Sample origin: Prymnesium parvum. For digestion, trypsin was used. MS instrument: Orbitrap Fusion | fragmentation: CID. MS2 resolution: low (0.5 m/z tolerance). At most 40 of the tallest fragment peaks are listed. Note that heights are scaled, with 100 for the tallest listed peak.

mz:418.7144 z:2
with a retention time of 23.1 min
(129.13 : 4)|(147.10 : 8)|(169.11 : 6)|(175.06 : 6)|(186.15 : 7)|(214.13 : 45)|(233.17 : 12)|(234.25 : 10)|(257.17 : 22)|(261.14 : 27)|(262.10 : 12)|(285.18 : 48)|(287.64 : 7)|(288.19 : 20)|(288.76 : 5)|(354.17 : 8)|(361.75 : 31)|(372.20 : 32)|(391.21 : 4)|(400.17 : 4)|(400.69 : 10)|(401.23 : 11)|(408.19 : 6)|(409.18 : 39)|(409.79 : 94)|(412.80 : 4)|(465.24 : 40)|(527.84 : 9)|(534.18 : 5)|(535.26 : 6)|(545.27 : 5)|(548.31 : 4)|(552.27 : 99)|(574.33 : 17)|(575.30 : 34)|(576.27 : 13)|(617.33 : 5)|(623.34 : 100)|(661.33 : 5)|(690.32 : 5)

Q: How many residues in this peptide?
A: It has 9 residues.

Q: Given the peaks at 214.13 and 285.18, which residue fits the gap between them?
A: It works out to 71.05, which fits alanine (A) (residue mass 71.04).

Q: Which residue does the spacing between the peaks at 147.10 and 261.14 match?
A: The residue matching the gap of 114.04 is asparagine (N), residue mass 114.04.

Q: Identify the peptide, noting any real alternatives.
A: GGVASGFNK, 99%

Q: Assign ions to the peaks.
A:
y_6: 623.34
y_5: 552.27
precursor-H2O++: 409.79
b_4: 285.18
b_3: 214.13
y_4: 465.24
b_5: 372.20
y_7++: 361.75
y_2: 261.14
a_4: 257.17
y_4++: 233.17
a_6: 401.23
b_5-H2O: 354.17
y_1: 147.10
a_3: 186.15
y_5-NH3: 535.26
y_3: 408.19
b_8: 690.32
y_5-H2O: 534.18
y_3-NH3: 391.21
a_7: 548.31
y_1-H2O: 129.13

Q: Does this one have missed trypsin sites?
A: No missed sites.

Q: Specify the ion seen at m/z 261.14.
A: m/z 261.14 corresponds to y_2, i.e. the last 2 residues (NK), charge 1+.